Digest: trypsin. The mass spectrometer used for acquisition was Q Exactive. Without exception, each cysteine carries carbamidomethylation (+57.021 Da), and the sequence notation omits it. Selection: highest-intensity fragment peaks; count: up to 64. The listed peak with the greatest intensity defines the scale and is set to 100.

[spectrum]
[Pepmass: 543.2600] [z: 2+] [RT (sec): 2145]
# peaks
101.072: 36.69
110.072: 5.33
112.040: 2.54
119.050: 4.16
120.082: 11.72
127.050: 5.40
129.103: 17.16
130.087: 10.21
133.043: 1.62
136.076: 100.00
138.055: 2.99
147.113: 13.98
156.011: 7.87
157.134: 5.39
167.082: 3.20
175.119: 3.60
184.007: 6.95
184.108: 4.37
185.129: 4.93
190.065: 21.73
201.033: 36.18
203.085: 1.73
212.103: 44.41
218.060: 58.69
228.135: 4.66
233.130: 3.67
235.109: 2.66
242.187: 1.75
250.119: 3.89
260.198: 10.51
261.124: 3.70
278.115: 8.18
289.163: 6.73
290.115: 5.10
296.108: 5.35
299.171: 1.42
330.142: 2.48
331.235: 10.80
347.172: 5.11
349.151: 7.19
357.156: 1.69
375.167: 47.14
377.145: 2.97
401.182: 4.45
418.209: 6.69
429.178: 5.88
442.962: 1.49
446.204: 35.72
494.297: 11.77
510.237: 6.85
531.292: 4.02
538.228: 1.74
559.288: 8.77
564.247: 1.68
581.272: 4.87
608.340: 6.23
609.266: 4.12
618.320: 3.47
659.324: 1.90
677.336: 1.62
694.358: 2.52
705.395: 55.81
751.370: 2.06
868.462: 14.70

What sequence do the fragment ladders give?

The neutral mass of the precursor (m/z 543.2600, 2+) is 1084.505 Da.

y ladder, read from the C-terminal end, beginning with water plus a proton (19.018):
y1 147.113: +128.095 = K
y2 260.198: +113.085 = L/I
y3 331.235: +71.037 = A
y4 494.297: +163.062 = Y
y5 608.340: +114.043 = N
y6 705.395: +97.055 = P
y7 868.462: +163.067 = Y
Last y ion to whole peptide (MH+): 217.05 = a gap that may be C(+57.02) + G (this step gives no order)

The steps fix {217.05}YPNYALK, where a mass stands for residues that they leave open. I and L are not distinguished.

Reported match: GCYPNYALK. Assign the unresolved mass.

- GC(cam): calculated 217.052, observed 217.05
Total: 1084.501 Da calculated, 1084.505 Da from the precursor.

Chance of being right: 0.99
Explained peaks:
  129.103 y1-H2O
  130.087 y1-NH3
  133.043 imm(C(cam))
  136.076 imm(Y)
  147.113 y1
  157.134 int. AL-CO
  184.108 int. PN-CO
  185.129 int. AL
  190.065 a2
  212.103 int. PN
  218.060 b2
  233.130 int. YP-CO
  235.109 int. YA
  242.187 y2-H2O
  250.119 int. NY-CO
  260.198 y2
  261.124 int. YP
  278.115 int. NY
  331.235 y3
  349.151 int. NYA
  375.167 int. YPN
  446.204 int. PNYA
  494.297 y4
  538.228 int. YPNY
  559.288 int. PNYAL
  608.340 y5
  705.395 y6
  868.462 y7